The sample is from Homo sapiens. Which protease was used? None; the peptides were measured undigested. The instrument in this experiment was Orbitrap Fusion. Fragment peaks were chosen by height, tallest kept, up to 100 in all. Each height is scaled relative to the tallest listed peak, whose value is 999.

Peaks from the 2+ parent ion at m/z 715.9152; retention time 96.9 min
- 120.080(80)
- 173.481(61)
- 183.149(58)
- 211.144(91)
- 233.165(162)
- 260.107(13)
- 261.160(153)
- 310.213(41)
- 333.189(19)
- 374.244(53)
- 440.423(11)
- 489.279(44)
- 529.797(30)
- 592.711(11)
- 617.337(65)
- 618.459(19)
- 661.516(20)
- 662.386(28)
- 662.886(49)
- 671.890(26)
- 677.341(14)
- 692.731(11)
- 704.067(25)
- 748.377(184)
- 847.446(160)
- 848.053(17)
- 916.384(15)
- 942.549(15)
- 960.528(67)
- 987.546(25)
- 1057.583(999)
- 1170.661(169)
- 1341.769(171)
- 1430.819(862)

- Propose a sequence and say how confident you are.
  FLLPLVMQGVSRA
ID confidence: almost certain

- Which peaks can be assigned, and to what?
  m/z 333.189: y3+ +SRA
m/z 489.279: y5+ +GV
m/z 617.337: y6+ +Q
m/z 748.377: y7+ +M
m/z 847.446: y8+ +V
m/z 960.528: y9+ +L
m/z 1057.583: y10+ +P
m/z 1170.661: y11+ +L
m/z 261.160: b2+ +FL
m/z 374.244: b3+ +L
m/z 942.549: b8+
m/z 1341.769: b12+
m/z 662.386: b12-H2O++
m/z 233.165: a2+
m/z 1430.819: p+
m/z 183.149: internal LP-CO
m/z 211.144: internal LP
m/z 260.107: internal MQ
m/z 310.213: internal PLV
m/z 120.080: imm. F

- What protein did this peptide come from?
  Interferon gamma receptor 1 (IFNGR1, P15260), residues 5 to 17.

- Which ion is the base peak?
  The peak at m/z 1057.583 is assigned to y10+, which represents the last 10 residues (PLVMQGVSRA), charge 1+.

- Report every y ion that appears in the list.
  y3, y5, y6, y7, y8, y9, y10 and y11.